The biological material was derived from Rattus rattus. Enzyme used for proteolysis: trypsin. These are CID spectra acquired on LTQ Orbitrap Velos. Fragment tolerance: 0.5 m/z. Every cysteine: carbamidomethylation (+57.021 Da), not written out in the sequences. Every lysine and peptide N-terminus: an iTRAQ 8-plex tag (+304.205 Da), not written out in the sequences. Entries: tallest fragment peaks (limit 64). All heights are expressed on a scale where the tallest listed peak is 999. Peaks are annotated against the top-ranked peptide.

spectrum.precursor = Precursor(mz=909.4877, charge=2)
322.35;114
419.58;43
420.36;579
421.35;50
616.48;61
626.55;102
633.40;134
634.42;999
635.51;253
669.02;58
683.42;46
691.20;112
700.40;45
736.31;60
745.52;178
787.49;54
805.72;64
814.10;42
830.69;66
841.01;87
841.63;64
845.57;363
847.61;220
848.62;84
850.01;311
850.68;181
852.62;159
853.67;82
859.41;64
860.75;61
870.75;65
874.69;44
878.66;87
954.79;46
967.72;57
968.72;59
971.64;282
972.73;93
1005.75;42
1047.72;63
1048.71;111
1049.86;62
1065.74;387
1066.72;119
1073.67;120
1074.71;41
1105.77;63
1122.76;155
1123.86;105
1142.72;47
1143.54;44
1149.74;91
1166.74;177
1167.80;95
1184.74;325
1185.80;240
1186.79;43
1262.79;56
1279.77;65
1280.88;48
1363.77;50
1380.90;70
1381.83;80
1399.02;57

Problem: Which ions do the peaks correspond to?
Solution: 420.36 b1 | 421.35 b1 M+1 | 616.48 b3-H2O | 634.42 b3 | 635.51 b3 M+1 | 691.20 y12-H2O^2+ | 745.52 y6 | 847.61 b5 | 848.62 b5 M+1 | 850.01 b12^2+ | 874.69 y7 | 971.64 y8 | 972.73 y8 M+1 | 1073.67 b7 | 1074.71 b7 M+1 | 1166.74 y10-H2O | 1167.80 y10-H2O M+1 | 1184.74 y10 | 1185.80 y10 M+1 | 1380.90 y12-H2O | 1381.83 y12-NH3

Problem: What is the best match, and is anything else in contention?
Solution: DVDGRPEIQRLDT
Est. probability: 0.99

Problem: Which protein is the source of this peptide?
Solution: CKLF-like MARVEL transmembrane domain containing 4 (Cmtm4, A0ABK0L8K2, Rattus norvegicus), residues 196 to 208.